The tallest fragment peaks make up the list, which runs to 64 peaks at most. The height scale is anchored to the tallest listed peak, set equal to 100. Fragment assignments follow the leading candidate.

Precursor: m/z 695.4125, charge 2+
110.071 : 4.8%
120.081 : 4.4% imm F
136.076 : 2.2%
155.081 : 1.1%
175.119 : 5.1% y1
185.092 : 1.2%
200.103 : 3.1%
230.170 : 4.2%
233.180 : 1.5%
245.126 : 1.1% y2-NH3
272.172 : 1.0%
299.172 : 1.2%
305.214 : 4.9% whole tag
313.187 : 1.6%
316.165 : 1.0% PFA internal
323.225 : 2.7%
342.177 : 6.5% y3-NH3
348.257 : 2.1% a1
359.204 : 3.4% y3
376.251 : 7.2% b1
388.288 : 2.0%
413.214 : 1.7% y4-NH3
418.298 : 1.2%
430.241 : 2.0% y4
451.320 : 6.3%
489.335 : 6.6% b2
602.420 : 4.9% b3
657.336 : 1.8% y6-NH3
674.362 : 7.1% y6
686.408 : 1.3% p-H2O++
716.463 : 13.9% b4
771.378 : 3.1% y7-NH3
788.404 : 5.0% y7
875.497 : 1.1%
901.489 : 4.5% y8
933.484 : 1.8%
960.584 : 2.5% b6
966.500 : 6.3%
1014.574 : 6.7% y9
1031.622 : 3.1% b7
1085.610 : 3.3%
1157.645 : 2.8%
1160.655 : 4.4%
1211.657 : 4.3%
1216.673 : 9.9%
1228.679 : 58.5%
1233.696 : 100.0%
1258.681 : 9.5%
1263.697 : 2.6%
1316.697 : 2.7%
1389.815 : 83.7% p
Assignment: (tmtpro)-ALINPFAPSR (0.99)
Monoisotopic mass: 1388.8101 Da; Mass error: +0.3 ppm; Intensity explained: 43%; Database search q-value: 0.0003; From protein: GATOR1 complex protein DEPDC5 (Depdc5, A0A8I5YBC5); Protein positions: 596-605; Protein's organism: Rattus norvegicus; Precursor neutral mass: 1388.810 Da; Order not fixed by the main ion series: P5-F6, P8-S9

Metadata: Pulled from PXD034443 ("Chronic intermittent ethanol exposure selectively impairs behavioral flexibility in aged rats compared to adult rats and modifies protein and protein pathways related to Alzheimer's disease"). The sample derives from Rattus norvegicus. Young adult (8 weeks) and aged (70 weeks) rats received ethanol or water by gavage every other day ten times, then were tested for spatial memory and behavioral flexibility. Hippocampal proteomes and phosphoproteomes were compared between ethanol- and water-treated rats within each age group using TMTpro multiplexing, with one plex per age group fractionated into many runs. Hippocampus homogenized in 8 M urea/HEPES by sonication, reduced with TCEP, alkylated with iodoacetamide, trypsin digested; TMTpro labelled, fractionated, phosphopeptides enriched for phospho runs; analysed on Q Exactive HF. The sample: material: hippocampus; time: young adult (8 weeks old at start); tmt mix: ethanol gavage and water gavage rats; fraction: 21. Digestion protease: trypsin. Acquired on Q Exactive HF.